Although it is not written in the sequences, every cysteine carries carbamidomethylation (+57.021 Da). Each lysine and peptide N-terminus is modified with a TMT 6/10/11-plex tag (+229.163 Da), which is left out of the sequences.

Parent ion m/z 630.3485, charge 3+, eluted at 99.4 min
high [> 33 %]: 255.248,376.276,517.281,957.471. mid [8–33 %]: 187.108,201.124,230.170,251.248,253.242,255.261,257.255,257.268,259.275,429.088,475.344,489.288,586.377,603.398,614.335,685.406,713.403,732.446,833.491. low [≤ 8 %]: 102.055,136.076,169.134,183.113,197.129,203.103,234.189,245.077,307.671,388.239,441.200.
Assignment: GTEPVEDVTEQVK [near certain, 99%]
Mods: only the fixed ones; Precursor error: +2.2 ppm; Cleavages seen: 10 of 12; Protein: peptidylprolyl isomerase (A0A3Q2E8D5); Position in protein: 73-85; Residues the ladder does not order: G1-T2, E6-D7
Labelled peaks: 517.281 = b3, 957.471 = b7, 376.276 = y1, 475.344 = y2, 230.170 = whole tag, 603.398 = y3, 713.403 = b5, 614.335 = b4, 833.491 = y5, 685.406 = a5, 732.446 = y4, 586.377 = y3-NH3, 489.288 = a3, 201.124 = VT internal, 245.077 = ED internal, 183.113 = VT-H2O internal, 102.055 = imm E, 197.129 = PV internal, 388.239 = b2, 441.200 = PVED internal, 169.134 = PV-CO internal

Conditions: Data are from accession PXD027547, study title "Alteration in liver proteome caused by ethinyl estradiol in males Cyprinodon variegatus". The sample is from Cyprinodon variegatus. Sample conditions: run type: fraction series; material: liver; sex: male; TMT mix: 5 ethinyl estradiol 100 ng/L pools and 5 solvent control (DMSO) pools; time: 7 days exposure. Enzymatic digestion was performed using trypsin. Recorded on LTQ Orbitrap Elite.